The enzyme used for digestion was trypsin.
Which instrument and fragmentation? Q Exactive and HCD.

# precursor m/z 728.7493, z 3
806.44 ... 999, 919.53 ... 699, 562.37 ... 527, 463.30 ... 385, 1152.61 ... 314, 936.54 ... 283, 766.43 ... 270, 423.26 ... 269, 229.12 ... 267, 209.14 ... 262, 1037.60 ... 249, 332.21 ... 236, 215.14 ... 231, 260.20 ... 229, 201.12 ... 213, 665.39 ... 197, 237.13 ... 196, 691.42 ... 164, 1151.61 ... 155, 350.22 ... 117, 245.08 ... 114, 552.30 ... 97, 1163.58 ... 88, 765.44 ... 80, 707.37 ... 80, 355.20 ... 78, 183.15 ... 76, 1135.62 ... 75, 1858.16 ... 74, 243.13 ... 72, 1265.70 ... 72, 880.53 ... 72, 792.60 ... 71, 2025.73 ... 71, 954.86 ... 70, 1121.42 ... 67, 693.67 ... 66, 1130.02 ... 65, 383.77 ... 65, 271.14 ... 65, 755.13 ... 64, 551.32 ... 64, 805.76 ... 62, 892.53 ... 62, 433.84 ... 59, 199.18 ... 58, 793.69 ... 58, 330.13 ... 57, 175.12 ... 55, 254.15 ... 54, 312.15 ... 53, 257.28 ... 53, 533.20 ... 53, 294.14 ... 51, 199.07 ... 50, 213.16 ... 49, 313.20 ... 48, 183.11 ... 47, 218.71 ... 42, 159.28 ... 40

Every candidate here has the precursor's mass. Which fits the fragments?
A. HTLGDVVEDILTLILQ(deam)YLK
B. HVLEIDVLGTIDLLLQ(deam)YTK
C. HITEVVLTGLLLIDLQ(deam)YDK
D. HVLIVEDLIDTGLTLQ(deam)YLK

D
b and y ions matched: 5 for A, 7 for B, 1 for C and 16 for D.

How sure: fairly confident
Annotated peaks: b7 = 806.44, b8 = 919.53, b5 = 562.37, b4 = 463.30, y10 = 1152.61, y8 = 936.54, y6 = 766.43, y3 = 423.26, VE internal = 229.12, a2 = 209.14, y9 = 1037.60, b3-H2O = 332.21, LT internal = 215.14, y2 = 260.20, VE-CO internal = 201.12, y5 = 665.39, b2 = 237.13, b6 = 691.42, b3 = 350.22, ED internal = 245.08, y4 = 552.30, LQ(deam) internal = 243.13, y11 = 1265.70, VL internal = 213.16